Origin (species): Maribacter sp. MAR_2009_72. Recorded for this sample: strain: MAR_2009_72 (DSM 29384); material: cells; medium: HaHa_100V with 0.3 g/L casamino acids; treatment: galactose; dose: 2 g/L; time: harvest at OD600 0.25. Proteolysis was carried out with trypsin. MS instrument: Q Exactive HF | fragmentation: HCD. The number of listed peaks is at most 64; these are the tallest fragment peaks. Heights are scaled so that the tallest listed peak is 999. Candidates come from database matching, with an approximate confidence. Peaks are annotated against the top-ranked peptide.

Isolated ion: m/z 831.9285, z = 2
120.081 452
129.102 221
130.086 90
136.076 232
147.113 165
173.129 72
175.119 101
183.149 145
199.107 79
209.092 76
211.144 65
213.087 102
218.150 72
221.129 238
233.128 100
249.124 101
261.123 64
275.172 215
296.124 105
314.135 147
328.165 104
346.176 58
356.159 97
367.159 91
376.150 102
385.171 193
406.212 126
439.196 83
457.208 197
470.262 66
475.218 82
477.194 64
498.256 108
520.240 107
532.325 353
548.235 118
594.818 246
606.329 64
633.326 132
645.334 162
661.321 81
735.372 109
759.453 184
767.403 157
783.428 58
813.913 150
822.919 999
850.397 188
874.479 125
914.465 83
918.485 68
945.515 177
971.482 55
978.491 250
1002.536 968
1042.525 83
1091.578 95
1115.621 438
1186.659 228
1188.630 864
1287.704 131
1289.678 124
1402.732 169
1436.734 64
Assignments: 175.119 [y1 +R], 532.325 [y4 +PLF], 759.453 [y6 +NI], 874.479 [y7 +D], 945.515 [y8 +A], 1002.536 [y9 +G], 1115.621 [y10 +I], 1186.659 [y11 +A], 1287.704 [y12 +T], 1402.732 [y13 +D], 261.123 [b2 +YP], 376.150 [b3 +D], 477.194 [b4 +T], 548.235 [b5 +A], 661.321 [b6 +I], 233.128 [a2], 520.240 [a5], 633.326 [a6], 822.919 [prec-H2O^2+], 183.149 [IP-CO internal], 211.144 [IP internal], 213.087 [PD internal], 296.124 [PDT-H2O internal], 314.135 [PDT internal], 385.171 [PDTA internal], 498.256 [PDTAI internal], 120.081 [Imm-F], 136.076 [Imm-Y]
Possible peptides:
* YPDTAIGADNIPLFR: confident
Formula: C76H115N19O23
Calculated mass: 1661.8413 Da
Precursor error: +0.7 ppm